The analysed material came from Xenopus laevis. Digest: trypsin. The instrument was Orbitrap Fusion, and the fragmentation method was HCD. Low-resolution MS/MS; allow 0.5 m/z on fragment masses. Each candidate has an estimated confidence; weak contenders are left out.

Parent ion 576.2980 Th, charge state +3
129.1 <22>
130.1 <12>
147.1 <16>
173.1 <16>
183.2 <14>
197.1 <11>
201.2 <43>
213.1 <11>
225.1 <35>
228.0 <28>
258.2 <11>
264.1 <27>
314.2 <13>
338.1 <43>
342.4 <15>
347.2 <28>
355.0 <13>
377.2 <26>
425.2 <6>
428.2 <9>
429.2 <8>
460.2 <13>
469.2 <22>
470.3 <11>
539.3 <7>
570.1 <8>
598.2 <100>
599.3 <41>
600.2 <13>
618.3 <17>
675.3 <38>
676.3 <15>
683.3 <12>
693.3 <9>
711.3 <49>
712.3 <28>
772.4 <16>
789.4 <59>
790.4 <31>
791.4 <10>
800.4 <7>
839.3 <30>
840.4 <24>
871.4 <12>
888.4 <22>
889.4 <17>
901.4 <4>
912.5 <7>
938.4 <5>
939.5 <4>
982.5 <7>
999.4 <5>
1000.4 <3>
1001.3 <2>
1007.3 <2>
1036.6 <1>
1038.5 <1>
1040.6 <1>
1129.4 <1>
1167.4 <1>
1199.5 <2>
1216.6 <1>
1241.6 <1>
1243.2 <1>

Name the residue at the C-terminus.
K, lysine.

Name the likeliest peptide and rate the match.
SHLMEIQVNGGTIAEK
Est. probability: 99%
Could also be: none in contention

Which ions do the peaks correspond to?
598.2: b5 | 789.4: y8 | 711.3: b6 | 338.1: b3 | 599.3: b5 M+1 | 675.3: y7 | 225.1: b2 | 790.4: y8 M+1 | 839.3: b7 | 347.2: y3 | 712.3: b6 M+1 | 469.2: b4 | 129.1: y1-H2O | 888.4: y9 | 618.3: y6 | 147.1: y1 | 676.3: y7 M+1 | 460.2: y4 | 683.3: a6 | 871.4: y9-NH3 | 197.1: a2 | 693.3: b6-H2O | 999.4: y10-NH3 | 938.4: b8 | 1000.4: y10-NH3 M+1